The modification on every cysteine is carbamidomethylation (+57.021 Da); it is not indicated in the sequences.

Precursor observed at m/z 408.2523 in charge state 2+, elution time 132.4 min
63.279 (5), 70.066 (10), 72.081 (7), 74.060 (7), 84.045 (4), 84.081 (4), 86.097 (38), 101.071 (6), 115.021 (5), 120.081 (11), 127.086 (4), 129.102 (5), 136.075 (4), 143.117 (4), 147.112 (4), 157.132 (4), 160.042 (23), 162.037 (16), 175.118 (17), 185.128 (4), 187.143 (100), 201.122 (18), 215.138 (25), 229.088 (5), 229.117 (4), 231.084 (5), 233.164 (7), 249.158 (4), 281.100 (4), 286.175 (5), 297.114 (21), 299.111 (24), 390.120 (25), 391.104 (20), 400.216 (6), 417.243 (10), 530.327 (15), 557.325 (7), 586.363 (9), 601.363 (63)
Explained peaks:
Imm-V	72.081
a1	74.060
Imm-Q-17	84.045
Imm-K-17	84.081
Imm-L/I	86.097
Imm-Q	101.071
y1-18	129.102
y1	147.112
a2	187.143
b2	215.138
y5	601.363
Putative peptide: TIVQQVK, probability 40%
Observed mass: 814.490 Da

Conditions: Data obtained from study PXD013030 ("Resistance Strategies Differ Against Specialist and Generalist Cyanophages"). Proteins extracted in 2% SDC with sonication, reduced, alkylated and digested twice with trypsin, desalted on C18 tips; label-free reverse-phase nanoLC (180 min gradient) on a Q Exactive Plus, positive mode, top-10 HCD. Sample details: organism: Synechococcus; treatment: cyanophage infection. The proteins were cleaved with trypsin. These are HCD spectra.